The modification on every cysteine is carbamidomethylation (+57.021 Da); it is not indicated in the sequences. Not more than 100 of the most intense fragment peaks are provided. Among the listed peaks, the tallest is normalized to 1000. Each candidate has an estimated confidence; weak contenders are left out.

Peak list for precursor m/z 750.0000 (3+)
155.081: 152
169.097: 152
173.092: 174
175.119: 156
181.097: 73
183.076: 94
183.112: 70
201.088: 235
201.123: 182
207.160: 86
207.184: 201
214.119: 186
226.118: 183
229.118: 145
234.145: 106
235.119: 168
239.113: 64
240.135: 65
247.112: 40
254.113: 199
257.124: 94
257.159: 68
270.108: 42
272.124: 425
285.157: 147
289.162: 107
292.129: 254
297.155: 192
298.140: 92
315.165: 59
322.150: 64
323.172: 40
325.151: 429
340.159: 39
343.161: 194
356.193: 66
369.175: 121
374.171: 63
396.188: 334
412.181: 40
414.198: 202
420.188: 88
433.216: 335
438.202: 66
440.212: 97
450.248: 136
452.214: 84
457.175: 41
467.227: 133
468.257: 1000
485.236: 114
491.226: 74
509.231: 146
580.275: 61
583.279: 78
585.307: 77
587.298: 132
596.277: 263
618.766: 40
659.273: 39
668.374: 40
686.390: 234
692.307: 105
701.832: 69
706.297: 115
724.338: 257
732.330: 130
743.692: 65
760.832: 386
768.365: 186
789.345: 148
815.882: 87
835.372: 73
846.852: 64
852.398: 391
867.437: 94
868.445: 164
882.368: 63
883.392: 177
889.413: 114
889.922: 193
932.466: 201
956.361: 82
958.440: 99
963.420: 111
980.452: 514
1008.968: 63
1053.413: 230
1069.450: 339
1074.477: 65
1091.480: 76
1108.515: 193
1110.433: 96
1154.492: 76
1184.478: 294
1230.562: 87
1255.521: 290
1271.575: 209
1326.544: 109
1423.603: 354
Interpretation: EAAAAAADGPPAADGEDGQDPHSK - 99%
Calculated mass: 2246.9676 Da
Share of listed intensity explained: 49%
Backbone bonds with an ion: 18 of 23
Protein match: Thioredoxin domain-containing protein 5 (TXNDC5, Q8NBS9)
Taxon: Homo sapiens
Explained peaks: int GP at 155.081, int PA at 169.097, a2 at 173.092, b2-H2O at 183.076, b2 at 201.088, int AAA at 214.119, y4-NH3 2+ at 226.118, y2 at 234.145, int PH at 235.119, int PAA at 240.135, b3-H2O at 254.113, int DGP at 270.108, b3 at 272.124, int AAAA at 285.157, a4 at 315.165, int PHS at 322.150, int GPPA at 323.172, b4-H2O at 325.151, b4 at 343.161, b5-H2O at 396.188, int PAADG at 412.181, b5 at 414.198, y4-H2O at 450.248, int PPAAD at 452.214, b6-H2O at 467.227, y4 at 468.257, b6 at 485.236, y5 at 583.279, y15 2+ at 760.832, y7 at 768.365, y16 2+ at 789.345, y17 2+ at 846.852, y18 2+ at 882.368, y8 at 883.392, y10 at 1069.450, y11 at 1184.478, y12 at 1255.521, y13 at 1326.544, y14 at 1423.603

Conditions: Source organism: Homo sapiens. Experimental condition: strain: OVISE; material: cultured cells; genotype: ARID1A mutant with tet-inducible wild-type ARID1A; treatment: vehicle (DMSO); time: 96 h; medium: RPMI 1640 with 10% fetal calf serum. Fragmentation method: HCD.